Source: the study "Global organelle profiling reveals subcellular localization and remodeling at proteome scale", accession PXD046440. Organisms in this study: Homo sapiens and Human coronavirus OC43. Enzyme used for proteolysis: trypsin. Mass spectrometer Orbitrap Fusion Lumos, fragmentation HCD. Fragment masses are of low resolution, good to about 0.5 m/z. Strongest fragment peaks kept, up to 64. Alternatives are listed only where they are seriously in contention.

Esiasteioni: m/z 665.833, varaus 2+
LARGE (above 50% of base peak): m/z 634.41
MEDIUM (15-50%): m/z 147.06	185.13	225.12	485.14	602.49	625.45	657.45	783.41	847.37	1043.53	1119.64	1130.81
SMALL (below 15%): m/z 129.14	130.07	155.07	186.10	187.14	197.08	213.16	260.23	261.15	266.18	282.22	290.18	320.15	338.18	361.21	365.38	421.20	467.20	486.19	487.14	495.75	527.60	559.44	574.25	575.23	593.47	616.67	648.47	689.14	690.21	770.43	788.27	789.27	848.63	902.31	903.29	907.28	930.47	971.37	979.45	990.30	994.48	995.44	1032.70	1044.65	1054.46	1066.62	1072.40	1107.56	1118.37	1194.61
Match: VLSENVDNGLDR
Match probability: 99%
Elemental formula: C54H91N17O22; Monoisotopic mass: 1329.6525 Da; Intensity explained: 12%; Bonds covered: 7 of 11; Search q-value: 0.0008
Matched peaks: 185.13 -> a(2); 213.16 -> b(2); 282.22 -> b(3)-H2O; 290.18 -> y(2); 574.25 -> y(5); 616.67 -> y(11)++; 689.14 -> y(6); 770.43 -> y(7)-H2O; 788.27 -> y(7); 902.31 -> y(8); 1118.37 -> y(10)